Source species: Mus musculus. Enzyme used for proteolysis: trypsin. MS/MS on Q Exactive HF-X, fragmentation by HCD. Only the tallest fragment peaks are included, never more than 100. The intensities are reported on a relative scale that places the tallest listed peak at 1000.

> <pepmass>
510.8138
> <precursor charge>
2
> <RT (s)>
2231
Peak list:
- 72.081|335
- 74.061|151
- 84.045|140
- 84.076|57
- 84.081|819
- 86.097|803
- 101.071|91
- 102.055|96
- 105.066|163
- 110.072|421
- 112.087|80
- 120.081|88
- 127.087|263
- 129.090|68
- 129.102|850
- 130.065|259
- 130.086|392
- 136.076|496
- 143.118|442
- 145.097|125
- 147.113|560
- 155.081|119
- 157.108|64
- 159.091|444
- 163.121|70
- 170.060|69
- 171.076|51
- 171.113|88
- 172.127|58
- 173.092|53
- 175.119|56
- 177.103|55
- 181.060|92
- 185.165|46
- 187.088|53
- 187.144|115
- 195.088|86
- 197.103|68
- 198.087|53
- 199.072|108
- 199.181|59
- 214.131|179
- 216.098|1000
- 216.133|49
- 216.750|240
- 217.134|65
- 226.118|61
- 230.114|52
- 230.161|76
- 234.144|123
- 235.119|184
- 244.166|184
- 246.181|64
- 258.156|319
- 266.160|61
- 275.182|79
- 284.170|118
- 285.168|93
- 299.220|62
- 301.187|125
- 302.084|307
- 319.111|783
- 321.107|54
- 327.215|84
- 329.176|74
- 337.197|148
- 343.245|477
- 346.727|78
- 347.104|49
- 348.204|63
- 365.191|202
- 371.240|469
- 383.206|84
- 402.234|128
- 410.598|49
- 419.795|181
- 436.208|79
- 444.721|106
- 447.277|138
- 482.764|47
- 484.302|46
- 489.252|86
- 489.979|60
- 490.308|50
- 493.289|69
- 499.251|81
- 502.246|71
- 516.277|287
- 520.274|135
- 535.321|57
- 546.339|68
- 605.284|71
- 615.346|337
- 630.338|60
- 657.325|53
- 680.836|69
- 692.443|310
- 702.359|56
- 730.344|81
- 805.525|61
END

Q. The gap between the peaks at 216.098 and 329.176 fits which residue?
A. Peak-to-peak difference 113.078; matches leucine or isoleucine (L/I), residue mass 113.084.

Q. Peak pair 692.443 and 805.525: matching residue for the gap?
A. Delta = 113.082; match: leucine or isoleucine (L/I) (residue mass 113.084).

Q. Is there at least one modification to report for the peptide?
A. Nope.

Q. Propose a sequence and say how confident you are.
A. SQIPHIVVK, strong, 95%

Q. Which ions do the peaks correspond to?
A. 72.081 Imm-V, 84.045 Imm-Q-NH3, 84.081 Imm-K-NH3, 86.097 Imm-L/I, 101.071 Imm-Q, 110.072 Imm-H, 129.102 y1-H2O, 130.086 y1-NH3, 147.113 y1, 198.087 b2-H2O, 199.072 b2-NH3, 216.098 b2, 246.181 y2, 301.187 a3, 329.176 b3, 346.727 y6++, 348.204 IPH internal, 546.339 PHIVV internal, 692.443 y6, 805.525 y7

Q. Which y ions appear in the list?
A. y1, y2, y6 and y7.

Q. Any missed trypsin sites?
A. No, none.

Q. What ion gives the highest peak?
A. That's b2 at m/z 216.098, in other words the first 2 residues (SQ), charge 1+.